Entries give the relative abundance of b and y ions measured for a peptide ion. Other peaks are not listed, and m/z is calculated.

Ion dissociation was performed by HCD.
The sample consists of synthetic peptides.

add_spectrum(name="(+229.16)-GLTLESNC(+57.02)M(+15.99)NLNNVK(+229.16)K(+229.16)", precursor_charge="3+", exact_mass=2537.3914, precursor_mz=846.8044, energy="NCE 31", x=[376.276,400.276,473.826,501.323,530.848,587.390,614.407,644.411,733.534,743.450,898.482,944.525,946.645,1060.688,1070.069,1082.069,1104.556], intensity=[1.00,0.50,0.25,0.50,0.25,0.25,0.25,0.25,0.50,0.75,0.50,0.25,0.50,0.75,0.25,0.25,0.25], annotation=["y1","b2","y4^2","b3","y5^2","y6^2","b4","y7^2","y2","b5","y11^2","b7","y4","y5","y14^2","b15^2","b8"])

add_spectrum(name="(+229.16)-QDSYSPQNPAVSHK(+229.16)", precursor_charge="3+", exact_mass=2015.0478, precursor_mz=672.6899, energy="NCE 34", x=[257.171,300.687,350.221,358.229,376.276,385.740,434.266,473.256,491.288,513.335,560.288,600.367,603.843,647.359,699.435,723.351,770.472,810.383,829.920,867.525,981.568,1035.495,1149.537], intensity=[0.19,0.23,0.14,0.04,0.39,0.04,0.67,0.13,0.16,0.39,0.11,0.90,0.13,0.03,0.41,0.27,0.14,1.00,0.03,0.46,0.07,0.21,0.26], annotation=["y2^2","y3^2","y4^2","b1","y1","y5^2","y6^2","b2","y7^2","y2","b3","y3","y9^2","y10^2","y4","b4","y5","b5","y13^2","y6","y7","b7","b8"])

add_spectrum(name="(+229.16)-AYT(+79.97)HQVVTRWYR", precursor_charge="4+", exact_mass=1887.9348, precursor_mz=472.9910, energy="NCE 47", x=[175.119,301.207,338.182,340.685,391.209,440.743,464.271,490.277,524.262,554.307,622.836], intensity=[0.61,1.00,0.20,0.03,0.06,0.11,0.31,0.12,0.22,0.09,0.01], annotation=["y1","b1","y2","y4^2","y5^2","y6^2","b2","y7^2","y3","y8^2","y9^2"])

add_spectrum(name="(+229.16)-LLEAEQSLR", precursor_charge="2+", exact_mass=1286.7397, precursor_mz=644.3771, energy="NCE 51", x=[175.119,288.203,343.254,375.235,456.338,503.294,585.381,632.336,656.418,703.373,785.461,832.416,913.519,945.500], intensity=[0.83,0.12,0.84,0.08,0.50,0.12,1.00,0.02,0.37,0.08,0.13,0.02,0.02,0.02], annotation=["y1","y2","b1","y3","b2","y4","b3","y5","b4","y6","b5","y7","b6","y8"])

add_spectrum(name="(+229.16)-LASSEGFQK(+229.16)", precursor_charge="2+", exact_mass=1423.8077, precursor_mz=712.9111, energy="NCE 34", x=[343.254,376.276,414.291,501.323,504.334,588.355,651.403,708.424,717.398,774.419,837.467,921.488,924.499,1011.531,1049.547,1082.568], intensity=[1.00,0.80,0.71,0.36,0.36,0.16,0.16,0.65,0.39,0.26,0.24,0.24,0.33,0.42,0.19,0.60], annotation=["b1","y1","b2","b3","y2","b4","y3","y4","b5","b6","y5","b7","y6","y7","b8","y8"])